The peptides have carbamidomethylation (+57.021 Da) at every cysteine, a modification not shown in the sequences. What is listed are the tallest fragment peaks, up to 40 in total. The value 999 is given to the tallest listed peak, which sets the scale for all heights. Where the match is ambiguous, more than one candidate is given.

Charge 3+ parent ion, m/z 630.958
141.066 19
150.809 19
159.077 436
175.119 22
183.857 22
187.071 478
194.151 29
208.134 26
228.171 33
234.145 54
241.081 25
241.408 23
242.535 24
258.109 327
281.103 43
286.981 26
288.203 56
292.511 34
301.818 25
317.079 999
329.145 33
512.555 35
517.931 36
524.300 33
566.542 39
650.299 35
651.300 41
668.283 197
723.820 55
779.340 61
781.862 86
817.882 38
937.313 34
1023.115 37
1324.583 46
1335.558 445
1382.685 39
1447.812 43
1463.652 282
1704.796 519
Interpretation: DAAAVKPTENN(+0.98)EEESASK
Match confidence: about even
Competing matches: DAAAVKPTEN(+0.98)NEEESASK (about even)
Too few site-determining ions to place the modification firmly.
From protein: Eukaryotic translation initiation factor 5B (Eif5b, Q05D44) | Location: 77-94 | Protein's organism: Mus musculus
Peak assignments for the leading candidate:
mz,ion
159.08,a2
187.07,b2
228.17,int(VK)
234.15,y2
258.11,b3
329.15,b4
650.30,y6
668.28,y12++
723.82,y13-NH3++
779.34,y7
781.86,y14++
1335.56,y12
1463.65,y13
1704.80,y16

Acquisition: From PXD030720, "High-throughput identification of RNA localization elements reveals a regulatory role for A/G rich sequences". Source species: Mus musculus. Recorded for this sample: material: RNA pull-down eluate from differentiated neuronal cell lysate; extract: desthiobiotinylated RNA affinity purification. Enzymatic digestion was performed using trypsin. What were the spectra measured on? Q Exactive HF. Fragment m/z values are singly charged equivalents where a charge could be assigned, and as recorded otherwise.